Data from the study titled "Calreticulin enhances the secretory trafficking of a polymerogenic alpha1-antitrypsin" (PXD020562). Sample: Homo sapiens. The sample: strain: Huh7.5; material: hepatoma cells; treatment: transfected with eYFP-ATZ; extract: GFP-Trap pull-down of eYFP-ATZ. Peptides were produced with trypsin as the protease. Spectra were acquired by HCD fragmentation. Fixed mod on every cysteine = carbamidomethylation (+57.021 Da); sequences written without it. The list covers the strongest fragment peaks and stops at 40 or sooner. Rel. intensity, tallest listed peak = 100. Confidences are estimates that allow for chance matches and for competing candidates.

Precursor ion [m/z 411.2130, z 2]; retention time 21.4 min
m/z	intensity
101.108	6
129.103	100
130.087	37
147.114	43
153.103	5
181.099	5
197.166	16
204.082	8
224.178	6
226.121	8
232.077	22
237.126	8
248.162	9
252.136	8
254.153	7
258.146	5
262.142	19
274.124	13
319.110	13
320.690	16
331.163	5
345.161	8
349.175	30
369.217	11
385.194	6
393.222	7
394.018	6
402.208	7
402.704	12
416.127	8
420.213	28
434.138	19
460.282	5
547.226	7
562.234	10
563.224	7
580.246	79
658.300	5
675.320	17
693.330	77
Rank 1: KLCASDK
Probability: 99%
Calculated monoisotopic mass: 820.4113 Da
Bonds covered: 6 of 6
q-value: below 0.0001
From protein: Unconventional myosin-Id (MYO1D, O94832)
Residues: 489-495
Measured neutral mass: 820.411 Da
Order not fixed by the main ion series: none
Peak identities:
101.108 → a1
129.103 → y1-H2O
130.087 → y1-NH3
147.114 → y1
204.082 → internal-CA-CO
224.178 → b2-H2O
232.077 → internal-CA
262.142 → y2
274.124 → internal-LC
319.110 → internal-CAS
331.163 → y3-H2O
345.161 → internal-LCA
349.175 → y3
385.194 → b3-NH3
402.208 → precursor-H2O 2+
402.704 → precursor-NH3 2+
420.213 → y4
434.138 → internal-CASD
562.234 → y5-H2O
563.224 → y5-NH3
580.246 → y5
675.320 → b6
693.330 → y6